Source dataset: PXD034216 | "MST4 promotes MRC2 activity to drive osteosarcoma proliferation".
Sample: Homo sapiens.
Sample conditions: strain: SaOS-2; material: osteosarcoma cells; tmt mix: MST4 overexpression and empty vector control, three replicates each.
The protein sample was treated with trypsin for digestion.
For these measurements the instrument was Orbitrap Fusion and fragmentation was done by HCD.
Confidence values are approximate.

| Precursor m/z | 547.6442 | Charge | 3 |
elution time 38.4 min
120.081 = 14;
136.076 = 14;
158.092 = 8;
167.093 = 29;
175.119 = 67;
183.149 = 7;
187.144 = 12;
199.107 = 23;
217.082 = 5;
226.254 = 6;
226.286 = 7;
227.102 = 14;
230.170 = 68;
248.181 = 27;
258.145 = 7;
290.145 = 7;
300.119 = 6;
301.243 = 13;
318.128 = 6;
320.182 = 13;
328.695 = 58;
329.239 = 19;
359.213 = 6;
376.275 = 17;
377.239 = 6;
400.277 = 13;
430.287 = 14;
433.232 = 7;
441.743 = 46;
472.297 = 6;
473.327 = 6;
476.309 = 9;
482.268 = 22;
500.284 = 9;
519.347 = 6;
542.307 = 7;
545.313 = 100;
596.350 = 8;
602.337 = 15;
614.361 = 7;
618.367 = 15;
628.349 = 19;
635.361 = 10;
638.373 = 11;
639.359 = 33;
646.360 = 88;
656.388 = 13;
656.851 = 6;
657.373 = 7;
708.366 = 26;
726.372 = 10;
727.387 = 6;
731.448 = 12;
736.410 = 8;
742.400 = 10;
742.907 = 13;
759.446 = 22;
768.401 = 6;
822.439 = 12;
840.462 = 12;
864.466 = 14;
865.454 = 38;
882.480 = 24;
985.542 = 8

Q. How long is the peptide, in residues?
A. A total of 12 residues.

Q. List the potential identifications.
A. (tmt)-VTDTIPEPLRDR
Posterior probability: 99%

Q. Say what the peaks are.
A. 158.092 y(1)-NH3 | 175.119 y(1) | 199.107 int(PE-CO) | 217.082 int(TD) | 227.102 int(PE) | 230.170 tag ion | 290.145 y(2) | 300.119 int(TDT-H2O) | 301.243 a(1) | 318.128 int(TDT) | 320.182 y(5)-NH3 2+ | 328.695 y(5) 2+ | 329.239 b(1) | 430.287 b(2) | 433.232 y(7)-NH3 2+ | 441.743 y(7) 2+ | 542.307 y(4)-NH3 | 545.313 b(3) | 618.367 a(4) | 628.349 b(4)-H2O | 638.373 y(5)-H2O | 639.359 y(5)-NH3 | 646.360 b(4) | 656.388 y(5) | 656.851 y(11) 2+ | 708.366 int(PEPLRD) | 731.448 a(5) | 759.446 b(5) | 768.401 y(6)-NH3 | 864.466 y(7)-H2O | 865.454 y(7)-NH3 | 882.480 y(7) | 985.542 b(7)

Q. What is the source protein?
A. Lon protease homolog, mitochondrial (LONP1, P36776), residues 641 to 652.

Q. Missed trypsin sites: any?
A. The number of missed sites is 1: after R10.

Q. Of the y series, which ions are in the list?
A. y1, y2, y5, y7 and y11.